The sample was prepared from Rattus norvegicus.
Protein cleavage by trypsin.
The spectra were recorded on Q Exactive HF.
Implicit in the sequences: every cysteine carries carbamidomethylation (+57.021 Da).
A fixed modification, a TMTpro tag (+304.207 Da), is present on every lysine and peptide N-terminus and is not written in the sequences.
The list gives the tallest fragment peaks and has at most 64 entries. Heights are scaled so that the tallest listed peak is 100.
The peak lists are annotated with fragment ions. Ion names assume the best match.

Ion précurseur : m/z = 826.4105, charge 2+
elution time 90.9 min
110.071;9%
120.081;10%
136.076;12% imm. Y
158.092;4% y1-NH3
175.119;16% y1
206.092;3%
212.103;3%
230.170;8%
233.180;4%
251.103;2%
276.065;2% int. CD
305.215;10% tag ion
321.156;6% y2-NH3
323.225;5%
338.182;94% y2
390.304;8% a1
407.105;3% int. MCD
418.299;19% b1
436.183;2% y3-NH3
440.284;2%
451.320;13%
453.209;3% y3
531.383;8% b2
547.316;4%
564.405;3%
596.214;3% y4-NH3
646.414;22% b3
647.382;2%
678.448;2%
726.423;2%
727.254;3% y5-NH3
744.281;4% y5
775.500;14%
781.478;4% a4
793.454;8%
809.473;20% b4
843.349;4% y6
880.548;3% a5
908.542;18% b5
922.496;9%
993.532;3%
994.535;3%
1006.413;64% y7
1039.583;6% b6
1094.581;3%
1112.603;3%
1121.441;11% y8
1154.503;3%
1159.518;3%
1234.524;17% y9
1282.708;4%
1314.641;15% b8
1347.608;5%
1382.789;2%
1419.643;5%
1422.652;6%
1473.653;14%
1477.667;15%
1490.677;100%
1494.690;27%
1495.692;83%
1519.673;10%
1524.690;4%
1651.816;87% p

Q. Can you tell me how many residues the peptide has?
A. Residue count: 10.

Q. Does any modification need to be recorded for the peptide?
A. Modifications to report: none.

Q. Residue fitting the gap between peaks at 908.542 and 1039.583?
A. A residue mass of 131.040, that of methionine (M), matches the observed gap of 131.041.

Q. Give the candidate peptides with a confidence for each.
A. LLDYVMCDYR (prob. 99%)

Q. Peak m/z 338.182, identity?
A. Peak m/z 338.182 -> y2: the last 2 residues (YR), charge 1+.